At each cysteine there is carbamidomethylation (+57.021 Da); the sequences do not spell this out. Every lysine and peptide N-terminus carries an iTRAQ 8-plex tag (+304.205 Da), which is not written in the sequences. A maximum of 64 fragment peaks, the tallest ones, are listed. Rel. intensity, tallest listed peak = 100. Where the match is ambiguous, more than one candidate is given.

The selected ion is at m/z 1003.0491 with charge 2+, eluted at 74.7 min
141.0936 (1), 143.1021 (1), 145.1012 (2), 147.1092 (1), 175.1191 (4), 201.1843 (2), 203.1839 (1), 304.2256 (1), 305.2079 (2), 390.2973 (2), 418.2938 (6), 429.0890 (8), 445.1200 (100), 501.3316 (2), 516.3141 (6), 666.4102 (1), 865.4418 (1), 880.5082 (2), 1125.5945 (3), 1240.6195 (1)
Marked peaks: 175.1191 [y1+] | 305.2079 [whole tag] | 390.2973 [a1+] | 418.2938 [b1+] | 501.3316 [b2-H2O+] | 516.3141 [y4+] | 666.4102 [b3+] | 865.4418 [y7+] | 880.5082 [b5+] | 1125.5945 [y9+] | 1240.6195 [y10+]
Best candidate: ITFVDFIAYDVLER (99%)
Theoretical neutral mass: 2004.0875 Da | Precursor error: -1.9 ppm | Cleavages seen: 7 of 13 | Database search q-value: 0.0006 | Measured neutral mass: 2004.084 Da

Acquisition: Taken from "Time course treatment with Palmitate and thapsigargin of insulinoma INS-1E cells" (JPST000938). Species of origin: Rattus rattus. Sample conditions: material: INS-1E insulinoma cells; strain: INS-1E. Proteins were proteolysed with trypsin. Acquisition details: instrument LTQ Orbitrap Velos, fragmentation HCD.